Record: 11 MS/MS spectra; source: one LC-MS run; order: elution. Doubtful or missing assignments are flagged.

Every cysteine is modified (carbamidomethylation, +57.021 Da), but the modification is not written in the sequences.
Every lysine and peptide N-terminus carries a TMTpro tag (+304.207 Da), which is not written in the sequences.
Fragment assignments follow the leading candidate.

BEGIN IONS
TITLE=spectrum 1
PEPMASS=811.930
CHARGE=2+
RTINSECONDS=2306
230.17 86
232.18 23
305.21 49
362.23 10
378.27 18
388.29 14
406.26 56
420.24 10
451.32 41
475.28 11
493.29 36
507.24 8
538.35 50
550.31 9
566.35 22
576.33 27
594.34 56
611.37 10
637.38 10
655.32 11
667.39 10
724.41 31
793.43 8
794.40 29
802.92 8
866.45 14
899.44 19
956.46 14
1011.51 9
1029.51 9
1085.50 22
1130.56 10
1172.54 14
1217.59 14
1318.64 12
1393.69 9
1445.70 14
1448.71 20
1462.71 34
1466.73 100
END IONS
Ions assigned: y1 (451.32), y2 (538.35), y3 (667.39), y4 (724.41), y6 (1029.51), y7 (1130.56), y8 (1217.59), b1 (406.26), b2 (493.29), b3 (594.34), b5 (899.44), b6 (956.46), b7 (1085.50), b8 (1172.54), y5-H2O (793.43), y6-H2O (1011.51), b2-H2O (475.28), b3-H2O (576.33), b4-H2O (794.40), a1 (378.27), a3 (566.35), p-H2O(2+) (802.92), whole tag (305.21)
Suggested sequence: TSTW[+31.9898]SGESK
Confidence: strong
Explained intensity: 59%
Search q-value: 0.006
Organism: Mus musculus
Neutral mass: 1621.845 Da

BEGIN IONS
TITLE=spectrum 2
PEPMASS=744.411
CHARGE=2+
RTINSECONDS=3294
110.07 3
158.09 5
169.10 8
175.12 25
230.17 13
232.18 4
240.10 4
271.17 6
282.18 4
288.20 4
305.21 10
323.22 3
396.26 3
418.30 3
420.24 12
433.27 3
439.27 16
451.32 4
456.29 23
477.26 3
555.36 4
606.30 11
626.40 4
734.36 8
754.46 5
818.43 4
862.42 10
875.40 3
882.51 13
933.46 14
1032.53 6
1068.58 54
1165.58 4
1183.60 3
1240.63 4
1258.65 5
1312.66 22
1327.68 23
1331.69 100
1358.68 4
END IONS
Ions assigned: y1 (175.12), y2 (288.20), y4 (456.29), y5 (555.36), y6 (626.40), y7 (754.46), y8 (882.51), y10 (1068.58), b1 (420.24), b2 (477.26), b3 (606.30), b4 (734.36), b5 (862.42), b6 (933.46), b7 (1032.53), y1-NH3 (158.09), y2-NH3 (271.17), y4-NH3 (439.27), internal PA (169.10), internal PAL (282.18), whole tag (305.21)
Suggested sequence: N[+0.9840]GEQQAVPALR
Confidence: very strong
Explained intensity: 54%
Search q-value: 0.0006
Organism: Mus musculus
Neutral mass: 1486.807 Da

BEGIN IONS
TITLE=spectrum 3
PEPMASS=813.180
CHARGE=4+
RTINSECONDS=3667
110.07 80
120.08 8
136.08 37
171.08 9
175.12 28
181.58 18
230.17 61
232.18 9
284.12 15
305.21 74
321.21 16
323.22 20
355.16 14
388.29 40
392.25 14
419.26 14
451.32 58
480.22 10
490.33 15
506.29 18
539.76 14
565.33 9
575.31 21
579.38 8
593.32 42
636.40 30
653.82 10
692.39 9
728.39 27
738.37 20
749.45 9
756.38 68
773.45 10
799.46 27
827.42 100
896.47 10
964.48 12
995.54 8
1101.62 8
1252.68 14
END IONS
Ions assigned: y1 (451.32), y2 (579.38), y3 (636.40), y4 (799.46), y9 (1252.68), b1 (419.26), b2 (506.29), b3 (593.32), b4 (756.38), b5 (827.42), b6 (964.48), b8(2+) (539.76), b10(2+) (653.82), b3-H2O (575.31), b4-H2O (738.37), a3 (565.33), a4 (728.39), internal PAD (284.12), internal PADA (355.16), internal GK (490.33), internal SN[+0.9840]GK (692.39), immonium H (110.07), immonium Y (136.08), whole tag (305.21)
Suggested sequence: NSSYAHGGLDSN[+0.9840]GKPADAVYGQK
Confidence: strong
Explained intensity: 73%
Organism: Mus musculus
Neutral mass: 3248.691 Da

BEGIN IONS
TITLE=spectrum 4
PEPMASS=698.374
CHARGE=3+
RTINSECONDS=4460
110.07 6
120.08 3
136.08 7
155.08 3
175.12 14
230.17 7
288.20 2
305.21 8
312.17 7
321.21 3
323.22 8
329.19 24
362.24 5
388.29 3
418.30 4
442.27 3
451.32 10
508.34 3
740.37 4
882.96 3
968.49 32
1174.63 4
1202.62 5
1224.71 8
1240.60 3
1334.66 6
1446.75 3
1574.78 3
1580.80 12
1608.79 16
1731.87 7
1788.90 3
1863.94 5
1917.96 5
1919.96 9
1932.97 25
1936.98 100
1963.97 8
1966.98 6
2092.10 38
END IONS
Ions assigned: y1 (175.12), y3 (329.19), y19 (1731.87), b1 (362.24), y3-NH3 (312.17), whole tag (305.21)
Suggested sequence: GPPGPVGPPGLTGPAGEPGR + a sodium ion in place of a proton (+21.982 Da) (site open)
Confidence: weak
Neutral mass: 2092.100 Da

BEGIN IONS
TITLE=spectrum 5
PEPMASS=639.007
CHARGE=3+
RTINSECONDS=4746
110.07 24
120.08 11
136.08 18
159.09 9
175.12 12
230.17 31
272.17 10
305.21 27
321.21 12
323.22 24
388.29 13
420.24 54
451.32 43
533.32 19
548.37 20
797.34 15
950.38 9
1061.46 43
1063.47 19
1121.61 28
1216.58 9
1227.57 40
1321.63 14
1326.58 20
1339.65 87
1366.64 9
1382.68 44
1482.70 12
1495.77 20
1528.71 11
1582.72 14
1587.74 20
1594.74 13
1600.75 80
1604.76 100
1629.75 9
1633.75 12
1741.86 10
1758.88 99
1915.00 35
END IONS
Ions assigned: y1 (451.32), y9 (1382.68), y10 (1495.77), b1 (420.24), b2 (533.32), b8 (1216.58), p (1915.00), immonium F (120.08), immonium Y (136.08), whole tag (305.21)
Suggested sequence: DIPAYSQDTFK plus a sodium ion in place of a proton (+21.982 Da), site not determined
Confidence: weak
Neutral mass: 1913.999 Da

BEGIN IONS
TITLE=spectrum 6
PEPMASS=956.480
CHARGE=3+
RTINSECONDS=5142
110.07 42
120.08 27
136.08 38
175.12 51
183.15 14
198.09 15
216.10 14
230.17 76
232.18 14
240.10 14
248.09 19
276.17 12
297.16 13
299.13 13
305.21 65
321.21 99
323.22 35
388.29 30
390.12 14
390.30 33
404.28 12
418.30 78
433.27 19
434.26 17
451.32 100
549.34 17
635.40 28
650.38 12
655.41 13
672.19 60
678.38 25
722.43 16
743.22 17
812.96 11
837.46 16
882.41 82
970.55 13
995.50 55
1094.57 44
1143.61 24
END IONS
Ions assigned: y1 (451.32), y3 (635.40), y4 (722.43), y5 (837.46), b1 (434.26), b5 (882.41), b6 (995.50), b7 (1094.57), immonium F (120.08), immonium Y (136.08), whole tag (305.21)
Suggested sequence: EFGEDLVEQNSSYVQDSPSK with an M+1 precursor
Confidence: strong
Explained intensity: 38%
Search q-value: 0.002
Organism: Mus musculus
Neutral mass: 2866.418 Da (M+1 peak)

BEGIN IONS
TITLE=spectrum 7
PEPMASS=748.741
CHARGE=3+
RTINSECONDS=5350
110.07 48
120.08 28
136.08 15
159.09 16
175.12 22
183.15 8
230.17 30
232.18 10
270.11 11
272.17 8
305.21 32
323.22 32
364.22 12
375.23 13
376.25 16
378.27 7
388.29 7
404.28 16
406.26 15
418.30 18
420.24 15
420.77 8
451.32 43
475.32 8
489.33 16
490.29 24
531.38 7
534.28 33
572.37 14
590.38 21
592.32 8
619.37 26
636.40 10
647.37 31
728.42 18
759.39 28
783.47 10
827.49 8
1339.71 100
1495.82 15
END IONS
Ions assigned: y1 (451.32), y3 (636.40), y4 (783.47), y10(2+) (759.39), b1 (376.25), b2 (489.33), b3 (590.38), b4(2+) (364.22), b5(2+) (420.77), b8(2+) (592.32), y3-NH3 (619.37), b3-H2O (572.37), immonium H (110.07), immonium F (120.08), whole tag (305.21)
Suggested sequence: AITHLN[+0.9840]NNFMFGQK
Confidence: very weak
Alternatives: AITHLNNN[+0.9840]FMFGQK [very weak]; AITHLNN[+0.9840]NFMFGQK [very weak]
The doubt is over which residue is modified.
Organism: Mus musculus
Neutral mass: 2243.201 Da

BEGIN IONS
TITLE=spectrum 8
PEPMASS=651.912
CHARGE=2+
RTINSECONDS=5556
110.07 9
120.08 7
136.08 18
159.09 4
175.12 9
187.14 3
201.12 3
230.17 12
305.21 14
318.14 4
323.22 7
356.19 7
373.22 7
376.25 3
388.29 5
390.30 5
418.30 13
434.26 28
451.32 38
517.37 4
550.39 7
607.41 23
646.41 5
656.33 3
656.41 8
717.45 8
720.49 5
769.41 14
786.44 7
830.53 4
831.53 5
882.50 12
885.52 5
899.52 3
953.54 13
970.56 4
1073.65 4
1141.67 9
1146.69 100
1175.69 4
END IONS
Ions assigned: y1 (175.12), y3 (373.22), y6 (656.41), b1 (418.30), b2 (517.37), b3 (646.41), b4 (717.45), b5 (830.53), y3-NH3 (356.19), a1 (390.30), whole tag (305.21), b5 iso1 (831.53)
Suggested sequence: LVEALVPTR with an M+1 precursor
Confidence: very strong
Explained intensity: 20%
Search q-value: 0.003
Neutral mass: 1301.809 Da (M+1 peak)

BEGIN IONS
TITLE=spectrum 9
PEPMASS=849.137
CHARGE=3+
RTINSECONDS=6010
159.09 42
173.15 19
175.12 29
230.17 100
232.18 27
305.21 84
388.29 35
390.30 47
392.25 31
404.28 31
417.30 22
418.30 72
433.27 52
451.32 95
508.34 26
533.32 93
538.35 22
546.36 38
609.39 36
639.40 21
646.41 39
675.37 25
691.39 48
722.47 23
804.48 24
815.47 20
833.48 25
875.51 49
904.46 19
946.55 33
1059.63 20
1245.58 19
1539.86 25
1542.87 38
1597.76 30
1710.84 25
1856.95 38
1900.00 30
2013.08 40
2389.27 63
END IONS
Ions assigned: y1 (451.32), y2 (508.34), y3 (609.39), y4 (722.47), y15 (1900.00), y16 (2013.08), b1 (418.30), b2 (533.32), b3 (646.41), b12 (1597.76), b13 (1710.84), a1 (390.30), whole tag (305.21)
Suggested sequence: IDLPAENSNSETIIITGK plus a sodium ion in place of a proton (+21.982 Da), site not determined
Confidence: strong
Organism: Mus musculus
Neutral mass: 2544.389 Da

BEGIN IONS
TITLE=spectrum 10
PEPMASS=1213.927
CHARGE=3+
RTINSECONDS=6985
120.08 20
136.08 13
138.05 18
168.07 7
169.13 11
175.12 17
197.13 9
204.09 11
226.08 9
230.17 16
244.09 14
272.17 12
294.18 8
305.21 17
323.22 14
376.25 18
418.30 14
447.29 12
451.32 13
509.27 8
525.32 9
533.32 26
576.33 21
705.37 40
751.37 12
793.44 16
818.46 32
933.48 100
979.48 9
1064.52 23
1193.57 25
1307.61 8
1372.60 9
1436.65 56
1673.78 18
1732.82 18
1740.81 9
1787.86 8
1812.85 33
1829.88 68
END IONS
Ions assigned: y1 (175.12), y2 (272.17), y4 (525.32), y14 (1732.82), y15 (1829.88), b1 (376.25), b2 (447.29), b3 (576.33), b4 (705.37), b5 (818.46), b6 (933.48), b7 (1064.52), b8 (1193.57), b9 (1307.61), b10 (1436.65), y11-NH3 (1372.60), y15-NH3 (1812.85), internal PV-CO (169.13), internal PV (197.13), internal EN-H2O (226.08), internal EN (244.09), internal PPV (294.18), immonium F (120.08), immonium Y (136.08), whole tag (305.21)
Suggested sequence: AAEELDMENEFLLPPVFGEEYEEQPRPR with an M+1 precursor
Confidence: very strong
Explained intensity: 75%
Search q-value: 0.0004
Organism: Mus musculus
Neutral mass: 3638.759 Da (M+1 peak)

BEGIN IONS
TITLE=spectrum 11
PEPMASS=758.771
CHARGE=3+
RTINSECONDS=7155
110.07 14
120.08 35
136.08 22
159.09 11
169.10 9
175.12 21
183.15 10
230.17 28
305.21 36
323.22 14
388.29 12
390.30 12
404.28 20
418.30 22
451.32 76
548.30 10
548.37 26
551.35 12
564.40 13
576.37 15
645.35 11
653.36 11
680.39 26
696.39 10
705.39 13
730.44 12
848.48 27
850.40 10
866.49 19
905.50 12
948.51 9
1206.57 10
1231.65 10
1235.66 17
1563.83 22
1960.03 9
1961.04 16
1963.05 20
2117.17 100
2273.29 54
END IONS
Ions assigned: no assignments
Suggested sequence: no peptide assigned
Neutral mass: 2273.291 Da

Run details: Species sampled: Mus musculus. Recorded for this sample: material: chondrocytes; extract: total protein (unenriched); fraction: 02. Peptides were produced with trypsin as the protease. Which instrument? Orbitrap Fusion Lumos.